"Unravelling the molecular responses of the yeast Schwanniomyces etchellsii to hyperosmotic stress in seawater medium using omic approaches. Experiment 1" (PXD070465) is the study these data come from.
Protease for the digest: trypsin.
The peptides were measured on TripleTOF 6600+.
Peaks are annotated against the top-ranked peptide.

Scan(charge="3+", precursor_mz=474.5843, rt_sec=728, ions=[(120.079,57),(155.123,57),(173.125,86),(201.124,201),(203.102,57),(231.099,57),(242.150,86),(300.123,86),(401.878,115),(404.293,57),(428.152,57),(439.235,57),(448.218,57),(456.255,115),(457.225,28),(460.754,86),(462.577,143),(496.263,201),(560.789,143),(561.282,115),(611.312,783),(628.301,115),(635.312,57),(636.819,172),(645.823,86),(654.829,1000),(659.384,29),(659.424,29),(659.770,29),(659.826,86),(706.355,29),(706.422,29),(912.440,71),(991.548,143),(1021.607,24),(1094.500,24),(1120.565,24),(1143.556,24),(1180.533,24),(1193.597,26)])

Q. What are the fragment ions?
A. 120.079 -> imm(F) | 173.125 -> a2 | 201.124 -> b2 | 203.102 -> internal-TE-CO | 231.099 -> internal-TE | 460.754 -> y7^2+ | 496.263 -> y8^2+ | 560.789 -> y9^2+ | 611.312 -> y10^2+ | 645.823 -> y11-H2O^2+ | 654.829 -> y11^2+ | 659.384 -> y5 | 991.548 -> y8 | 1120.565 -> y9

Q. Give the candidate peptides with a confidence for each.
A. LSTEAFNEQVRK
How sure: almost certain, 99%